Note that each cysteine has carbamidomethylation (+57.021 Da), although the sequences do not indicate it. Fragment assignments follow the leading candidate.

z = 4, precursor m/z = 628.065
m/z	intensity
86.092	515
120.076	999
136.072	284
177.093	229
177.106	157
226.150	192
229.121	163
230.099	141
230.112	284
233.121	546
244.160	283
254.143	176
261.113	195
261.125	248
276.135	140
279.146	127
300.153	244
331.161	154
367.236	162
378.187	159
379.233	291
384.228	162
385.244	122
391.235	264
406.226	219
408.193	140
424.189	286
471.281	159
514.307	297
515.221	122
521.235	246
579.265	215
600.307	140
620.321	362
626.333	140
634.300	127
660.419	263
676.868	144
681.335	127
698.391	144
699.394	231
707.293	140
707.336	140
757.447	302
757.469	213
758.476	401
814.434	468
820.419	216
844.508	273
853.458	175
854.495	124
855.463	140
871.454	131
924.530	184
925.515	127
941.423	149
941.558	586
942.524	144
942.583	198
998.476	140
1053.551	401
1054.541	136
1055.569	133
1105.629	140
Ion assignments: {"y3": 391.235, "y6": 660.419, "y7": 757.469, "y7(2+)": 379.233, "y8": 844.508, "y9": 941.558, "y9(2+)": 471.281, "y9-NH3": 924.530, "b6-H2O": 579.265, "b7-H2O": 707.336, "b8-H2O": 820.419, "a2": 177.106}
Match: GFSGTFQLCFPYYPSPGVLFPK, about even, 60%
Observed mass: 2508.231 Da

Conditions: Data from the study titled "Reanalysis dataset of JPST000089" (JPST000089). Source organism: Homo sapiens. Sample conditions: strain: TIG-120; material: dermal fibroblast cells. The digesting enzyme was trypsin. The instrument used was TripleTOF 5600.